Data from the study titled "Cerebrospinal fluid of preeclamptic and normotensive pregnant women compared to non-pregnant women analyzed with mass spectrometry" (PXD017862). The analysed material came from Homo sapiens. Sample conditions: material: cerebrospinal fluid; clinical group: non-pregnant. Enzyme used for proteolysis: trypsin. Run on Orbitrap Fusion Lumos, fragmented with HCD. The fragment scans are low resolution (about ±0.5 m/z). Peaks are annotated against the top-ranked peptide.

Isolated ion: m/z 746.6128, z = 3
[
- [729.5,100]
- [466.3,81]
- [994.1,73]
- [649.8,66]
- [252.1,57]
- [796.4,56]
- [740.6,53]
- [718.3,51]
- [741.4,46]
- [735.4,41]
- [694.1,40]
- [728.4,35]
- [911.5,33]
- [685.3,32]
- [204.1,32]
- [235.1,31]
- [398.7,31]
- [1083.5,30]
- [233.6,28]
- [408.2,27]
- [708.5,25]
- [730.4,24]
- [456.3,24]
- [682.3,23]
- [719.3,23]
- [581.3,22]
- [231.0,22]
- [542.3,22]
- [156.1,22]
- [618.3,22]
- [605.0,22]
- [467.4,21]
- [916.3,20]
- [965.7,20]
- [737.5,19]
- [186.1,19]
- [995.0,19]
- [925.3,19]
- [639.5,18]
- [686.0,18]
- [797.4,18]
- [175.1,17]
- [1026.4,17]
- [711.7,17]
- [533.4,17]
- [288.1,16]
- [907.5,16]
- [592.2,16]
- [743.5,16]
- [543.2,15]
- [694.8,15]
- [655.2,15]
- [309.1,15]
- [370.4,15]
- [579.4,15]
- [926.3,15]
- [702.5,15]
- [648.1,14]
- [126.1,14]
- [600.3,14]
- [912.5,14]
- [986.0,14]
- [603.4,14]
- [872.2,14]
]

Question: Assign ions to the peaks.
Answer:
156.1,y1
233.6,y4^2
235.1,b2-NH3
252.1,b2
309.1,b3
370.4,y7^2
398.7,y8^2
408.2,b4
456.3,y9^2
466.3,y4
467.4,y4 13C
542.3,y11^2
581.3,y5
655.2,b13-H2O^2
682.3,y6
740.6,prec-H2O^3
743.5,y15^2
796.4,y8
797.4,y8 13C
911.5,y9
912.5,y9 13C
916.3,y18^2
925.3,b9
965.7,y19^2
994.1,y20^2
1026.4,y10
1083.5,y11

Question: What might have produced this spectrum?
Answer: NHGVDDDGDDDGDDGGTDGPRH - 0.99